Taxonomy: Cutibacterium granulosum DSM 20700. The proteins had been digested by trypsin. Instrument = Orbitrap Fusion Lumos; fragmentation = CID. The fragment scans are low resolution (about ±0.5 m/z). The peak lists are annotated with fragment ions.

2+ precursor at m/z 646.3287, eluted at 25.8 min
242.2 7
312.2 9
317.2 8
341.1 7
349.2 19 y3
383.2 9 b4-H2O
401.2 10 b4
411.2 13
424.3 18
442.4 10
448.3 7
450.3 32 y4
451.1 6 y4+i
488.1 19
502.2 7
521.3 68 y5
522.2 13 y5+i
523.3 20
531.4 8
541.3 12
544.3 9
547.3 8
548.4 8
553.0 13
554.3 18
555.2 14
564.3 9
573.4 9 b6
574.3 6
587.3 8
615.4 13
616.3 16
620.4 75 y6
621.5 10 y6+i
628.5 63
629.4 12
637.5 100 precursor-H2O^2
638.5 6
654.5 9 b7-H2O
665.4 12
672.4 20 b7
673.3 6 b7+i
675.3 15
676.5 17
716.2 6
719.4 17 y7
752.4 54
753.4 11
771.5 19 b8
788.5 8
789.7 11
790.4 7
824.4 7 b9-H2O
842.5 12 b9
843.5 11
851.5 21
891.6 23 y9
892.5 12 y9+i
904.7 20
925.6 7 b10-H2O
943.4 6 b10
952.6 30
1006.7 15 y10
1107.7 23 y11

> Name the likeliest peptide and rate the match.
LATDGDVVATSSR
ID confidence: confident, 99%

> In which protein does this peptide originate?
Zinc-type alcohol dehydrogenase-like protein (L860_08735, A0A9X5LTD4), residues 169 to 181; the same sequence is also encoded elsewhere (other genes: 1).